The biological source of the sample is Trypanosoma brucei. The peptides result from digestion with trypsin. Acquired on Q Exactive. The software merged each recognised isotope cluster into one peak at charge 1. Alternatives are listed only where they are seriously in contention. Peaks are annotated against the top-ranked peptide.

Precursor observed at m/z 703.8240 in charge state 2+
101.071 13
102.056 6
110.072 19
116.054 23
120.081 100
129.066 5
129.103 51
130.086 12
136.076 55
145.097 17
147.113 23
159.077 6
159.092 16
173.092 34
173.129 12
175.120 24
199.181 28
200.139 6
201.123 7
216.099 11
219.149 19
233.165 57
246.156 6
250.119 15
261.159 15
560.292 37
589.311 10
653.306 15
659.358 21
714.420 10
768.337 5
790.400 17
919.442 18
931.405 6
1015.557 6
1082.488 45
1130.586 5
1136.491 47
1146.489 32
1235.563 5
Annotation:
mz,ion
175.12,y1
653.31,y5
768.34,y6
931.41,y7
1146.49,y10
261.16,b2
589.31,y5-CH4SO
1082.49,y10-CH4SO
233.17,a2
216.10,SGA internal
120.08,immonium F
136.08,immonium Y
Top candidate: FISGAYDSPM[+15.9949]FR
Probability: 0.90
Modifications: oxidation on M10
Calculated mass: 1405.6336 Da
Cleavages seen: 5 of 11
Source protein: Heat shock protein, mitochondrial, putative (Tb11.02.0250, Q386P5)
Protein positions: 356-367
Precursor neutral mass: 1405.633 Da